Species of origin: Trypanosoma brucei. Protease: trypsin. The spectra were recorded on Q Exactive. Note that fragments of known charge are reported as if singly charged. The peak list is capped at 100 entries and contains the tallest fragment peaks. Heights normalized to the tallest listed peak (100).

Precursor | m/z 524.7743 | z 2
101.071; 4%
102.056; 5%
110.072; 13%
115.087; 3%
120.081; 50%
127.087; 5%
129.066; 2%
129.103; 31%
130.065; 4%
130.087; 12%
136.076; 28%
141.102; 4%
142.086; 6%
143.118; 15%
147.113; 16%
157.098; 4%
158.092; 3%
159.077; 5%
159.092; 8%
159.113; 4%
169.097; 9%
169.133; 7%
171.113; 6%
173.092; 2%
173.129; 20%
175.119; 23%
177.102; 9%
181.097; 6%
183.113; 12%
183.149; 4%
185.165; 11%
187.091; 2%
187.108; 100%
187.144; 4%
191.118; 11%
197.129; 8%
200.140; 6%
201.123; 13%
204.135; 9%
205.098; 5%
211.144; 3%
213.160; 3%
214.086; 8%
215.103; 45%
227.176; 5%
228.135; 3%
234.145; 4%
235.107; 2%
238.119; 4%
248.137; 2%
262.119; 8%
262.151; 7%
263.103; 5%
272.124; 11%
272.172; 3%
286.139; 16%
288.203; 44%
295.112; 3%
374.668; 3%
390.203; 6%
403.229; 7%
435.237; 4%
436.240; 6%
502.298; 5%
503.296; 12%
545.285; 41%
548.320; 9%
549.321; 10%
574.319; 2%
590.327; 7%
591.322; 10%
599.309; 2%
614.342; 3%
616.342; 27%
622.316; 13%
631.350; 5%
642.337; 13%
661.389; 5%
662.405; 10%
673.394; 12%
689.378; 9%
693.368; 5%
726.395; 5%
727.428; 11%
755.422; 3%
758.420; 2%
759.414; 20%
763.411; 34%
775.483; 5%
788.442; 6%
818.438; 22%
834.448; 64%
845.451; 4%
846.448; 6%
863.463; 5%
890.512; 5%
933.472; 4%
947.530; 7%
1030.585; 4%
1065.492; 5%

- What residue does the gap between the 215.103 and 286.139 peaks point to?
  Delta = 71.036; match: alanine (A) (residue mass 71.037).

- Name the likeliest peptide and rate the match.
  - DVAFNVDLR	99%

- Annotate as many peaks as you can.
  187.108 is a2 | 834.448 is y7 | 120.081 is imm(F) | 215.103 is b2 | 288.203 is y2 | 763.411 is y6 | 616.342 is y5 | 175.119 is y1 | 286.139 is b3 | 403.229 is y3 | 502.298 is y4 | 158.092 is y1-NH3 | 599.309 is y5-NH3